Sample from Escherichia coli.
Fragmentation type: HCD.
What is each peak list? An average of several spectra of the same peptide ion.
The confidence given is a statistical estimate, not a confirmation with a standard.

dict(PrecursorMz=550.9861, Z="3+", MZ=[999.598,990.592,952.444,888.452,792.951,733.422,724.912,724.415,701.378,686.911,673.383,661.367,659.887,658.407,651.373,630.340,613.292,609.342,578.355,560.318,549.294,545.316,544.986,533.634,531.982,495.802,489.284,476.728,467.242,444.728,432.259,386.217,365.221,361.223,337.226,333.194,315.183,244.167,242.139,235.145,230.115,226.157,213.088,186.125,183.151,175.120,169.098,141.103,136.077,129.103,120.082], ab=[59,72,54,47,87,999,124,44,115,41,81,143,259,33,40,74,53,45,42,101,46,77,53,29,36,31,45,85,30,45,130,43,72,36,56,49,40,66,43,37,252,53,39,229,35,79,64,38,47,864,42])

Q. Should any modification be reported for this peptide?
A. Nope.

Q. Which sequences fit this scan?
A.
1. GKFYRPLKTQASVR, 0.99

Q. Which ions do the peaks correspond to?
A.
F immonium: 120.08
Y immonium: 136.08
b2-NH3: 169.10
y1: 175.12
b2: 186.13
int TQ: 230.12
b3-H2O: 315.18
b3: 333.19
y3: 361.22
y4: 432.26
int FYR: 467.24
y12+++: 489.28
b8++: 495.80
y13+++: 531.98
prec-H2O+++: 544.99
prec-NH3+++: 545.32
y5: 560.32
y10++: 578.36
y11-NH3++: 651.37
y11++: 659.89
y6: 661.37
y12-H2O++: 724.42
y12-NH3++: 724.91
y12++: 733.42
b8: 990.59
y9: 999.60